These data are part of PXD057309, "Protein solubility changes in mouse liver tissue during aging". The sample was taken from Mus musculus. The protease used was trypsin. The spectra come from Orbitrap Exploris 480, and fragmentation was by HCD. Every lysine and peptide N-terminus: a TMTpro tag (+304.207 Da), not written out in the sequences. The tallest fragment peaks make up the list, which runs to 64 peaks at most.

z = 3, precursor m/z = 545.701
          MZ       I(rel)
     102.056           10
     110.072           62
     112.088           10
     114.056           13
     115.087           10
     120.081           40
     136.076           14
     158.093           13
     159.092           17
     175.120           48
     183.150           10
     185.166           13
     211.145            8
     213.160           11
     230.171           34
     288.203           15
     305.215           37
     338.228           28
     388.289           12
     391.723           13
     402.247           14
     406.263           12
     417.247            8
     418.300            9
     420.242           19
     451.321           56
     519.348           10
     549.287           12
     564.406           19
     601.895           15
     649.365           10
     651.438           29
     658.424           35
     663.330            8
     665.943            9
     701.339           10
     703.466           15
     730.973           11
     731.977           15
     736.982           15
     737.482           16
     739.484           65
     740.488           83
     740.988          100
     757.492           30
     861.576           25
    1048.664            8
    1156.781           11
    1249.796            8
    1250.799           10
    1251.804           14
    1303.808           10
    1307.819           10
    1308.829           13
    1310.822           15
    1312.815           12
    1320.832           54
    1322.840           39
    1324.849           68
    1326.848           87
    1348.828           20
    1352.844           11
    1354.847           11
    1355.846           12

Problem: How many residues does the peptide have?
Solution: The peptide is 9 residues long.

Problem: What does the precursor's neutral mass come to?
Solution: 1634.081 Da; that is (m/z − 1.00728) times 3.

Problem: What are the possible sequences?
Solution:
- TLRVPLSLK (secure, 99%)

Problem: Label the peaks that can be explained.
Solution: imm. R-NH3 112.09; whole tag 305.22; b3²⁺ 338.23; b1 406.26; y1 451.32; b2 519.35; y2 564.41; y3 651.44; b3-NH3 658.42; b4-NH3 757.49; y5 861.58

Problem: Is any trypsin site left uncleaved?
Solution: Uncut after R3; total 1.

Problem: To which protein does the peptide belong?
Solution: Protein MON2 homolog (Mon2, Q80TL7), residues 1440 to 1448.